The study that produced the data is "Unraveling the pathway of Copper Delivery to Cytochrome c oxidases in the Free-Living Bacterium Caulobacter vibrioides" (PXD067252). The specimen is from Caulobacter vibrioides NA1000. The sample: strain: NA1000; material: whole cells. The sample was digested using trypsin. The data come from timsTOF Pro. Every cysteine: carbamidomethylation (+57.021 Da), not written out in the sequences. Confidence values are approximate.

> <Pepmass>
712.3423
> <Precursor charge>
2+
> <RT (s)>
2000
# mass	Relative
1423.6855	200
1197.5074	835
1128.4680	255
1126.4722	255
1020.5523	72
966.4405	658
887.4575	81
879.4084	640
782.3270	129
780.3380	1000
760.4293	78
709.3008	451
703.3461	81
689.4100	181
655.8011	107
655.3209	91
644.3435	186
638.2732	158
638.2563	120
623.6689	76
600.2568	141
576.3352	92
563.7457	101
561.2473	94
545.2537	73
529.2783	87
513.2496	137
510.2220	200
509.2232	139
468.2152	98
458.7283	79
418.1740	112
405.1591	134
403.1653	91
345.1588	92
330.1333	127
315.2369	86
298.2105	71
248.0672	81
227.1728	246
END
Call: LIACSVAAEMCAK
ID confidence: 99%
Competing matches: none close
PTMs: only the fixed ones; Formula: C58H102N16O19S3; Share of listed intensity explained: 63%; Bonds covered: 8 of 12; Source protein: Methylenetetrahydrofolate reductase (CCNA_02224, A0A0H3C9A8); Location: 261-273; Residues whose order the peaks leave open: A8-E9, M10-K13
Identified fragments: 780.3380 (y7+), 1197.5074 (y11+), 966.4405 (y9+), 879.4084 (y8+), 709.3008 (y6+), 1126.4722 (y10+), 227.1728 (b2+), 644.3435 (b6+), 509.2232 (y4+), 418.1740 (int(ACSV)), 655.8011 (y12++), 563.7457 (y10++), 345.1588 (int(IAC)), 403.1653 (int(AAEM)), 298.2105 (b3+)